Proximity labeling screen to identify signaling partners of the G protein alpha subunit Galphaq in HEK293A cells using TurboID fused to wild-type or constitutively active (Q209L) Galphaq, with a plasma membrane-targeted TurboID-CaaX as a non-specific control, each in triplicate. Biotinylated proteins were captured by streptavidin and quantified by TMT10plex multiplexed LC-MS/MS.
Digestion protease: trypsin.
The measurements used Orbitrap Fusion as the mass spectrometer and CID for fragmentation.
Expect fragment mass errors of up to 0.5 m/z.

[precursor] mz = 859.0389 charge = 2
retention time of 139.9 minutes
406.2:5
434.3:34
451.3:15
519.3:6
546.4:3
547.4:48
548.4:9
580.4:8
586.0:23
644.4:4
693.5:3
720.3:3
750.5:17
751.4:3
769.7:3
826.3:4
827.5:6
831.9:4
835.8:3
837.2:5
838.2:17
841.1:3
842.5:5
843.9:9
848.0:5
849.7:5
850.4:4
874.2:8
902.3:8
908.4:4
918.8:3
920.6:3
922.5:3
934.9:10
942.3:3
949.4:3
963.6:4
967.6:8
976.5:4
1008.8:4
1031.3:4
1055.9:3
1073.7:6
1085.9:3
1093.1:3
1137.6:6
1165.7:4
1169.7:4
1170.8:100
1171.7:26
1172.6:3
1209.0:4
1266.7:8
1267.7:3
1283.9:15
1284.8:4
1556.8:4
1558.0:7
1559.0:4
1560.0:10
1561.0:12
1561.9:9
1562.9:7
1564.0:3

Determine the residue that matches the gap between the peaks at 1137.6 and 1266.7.
The observed gap, 129.1, agrees with the residue mass of glutamate (E), 129.0.

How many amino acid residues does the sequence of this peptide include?
10 residues.

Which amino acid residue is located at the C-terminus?
It is lysine (K).

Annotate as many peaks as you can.
ion	m/z
y1 +K(+304.21)	451.3
y2 +E	580.4
y3 +L	693.5
y4 +G	750.5
y7 +PLL	1073.7
y8 +P	1170.8
y8 2+	586.0
y9 +I	1283.9
b1 +(+304.21)-E	434.3
b2 +I	547.4
b3 +P	644.4
b6 +PLL	967.6
b8 +GL	1137.6
b9 +E	1266.7
a1	406.2
a2	519.3
b2 M+1	548.4
y4 M+1	751.4
y8 M+1	1171.7
b9 M+1	1267.7
y9 M+1	1284.8

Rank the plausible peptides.
(+304.21)-EIPPLLGLEK(+304.21), probability 0.99

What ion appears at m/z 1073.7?
The peak at m/z 1073.7 is the ion y7, which here means the last 7 residues (PLLGLEK), charge 1+.

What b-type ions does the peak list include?
b1, b2, b3, b6, b8 and b9.

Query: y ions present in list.
y1, y2, y3, y4, y7, y8 and y9.

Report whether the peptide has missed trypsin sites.
Missed cleavages: none.